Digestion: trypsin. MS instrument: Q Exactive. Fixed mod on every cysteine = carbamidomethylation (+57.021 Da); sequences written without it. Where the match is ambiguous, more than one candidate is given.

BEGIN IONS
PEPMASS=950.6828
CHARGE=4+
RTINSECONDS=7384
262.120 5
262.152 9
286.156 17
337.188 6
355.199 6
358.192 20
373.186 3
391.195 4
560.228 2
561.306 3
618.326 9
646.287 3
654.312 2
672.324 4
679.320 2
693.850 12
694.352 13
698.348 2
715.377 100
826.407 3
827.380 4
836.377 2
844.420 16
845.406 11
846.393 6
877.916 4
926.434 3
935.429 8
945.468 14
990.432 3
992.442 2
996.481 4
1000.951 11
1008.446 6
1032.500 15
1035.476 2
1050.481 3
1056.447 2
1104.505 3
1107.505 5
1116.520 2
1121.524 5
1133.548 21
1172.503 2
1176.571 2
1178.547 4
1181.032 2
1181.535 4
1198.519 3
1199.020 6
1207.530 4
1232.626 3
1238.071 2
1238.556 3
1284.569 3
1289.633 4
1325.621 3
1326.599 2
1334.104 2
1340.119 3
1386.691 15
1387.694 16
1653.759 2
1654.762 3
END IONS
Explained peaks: {"y7": 715.377, "y11": 1133.548, "y7^2+": 358.192, "b2": 286.156, "y14 13C": 1387.694, "y8": 844.420, "y10": 1032.500, "y14": 1386.691, "y9": 945.468, "y14^2+ 13C": 694.352, "y14^2+": 693.850, "y20^2+": 1000.951, "y2": 262.152, "y6": 618.326, "y19^2+": 935.429, "internal PGVT": 355.199, "b9": 1008.446, "y22^2+": 1107.505, "b10": 1121.524, "internal FN": 262.120, "y23^2+ 13C": 1181.535, "y3": 391.195, "y13": 1289.633, "b11": 1178.547, "y26^2+": 1340.119, "y5": 561.306, "y21^2+": 1050.481, "y12": 1232.626, "b12": 1325.621, "b3": 373.186, "b9-H2O": 990.432, "b10-NH3": 1104.505, "b6": 646.287, "y8-H2O": 826.407, "y7-NH3": 698.348, "y23^2+": 1181.032, "y11-NH3": 1116.520, "y20-NH3^2+": 992.442, "y24^2+": 1238.071}
Ranked matches:
1. VWSGTDAQYLGFNFNVMDSSTAPGVTSTEPGGLESR with a sodium ion in place of a proton (+21.982 Da) (unlocalised) (highly likely, 90%)
Measured neutral mass: 3798.702 Da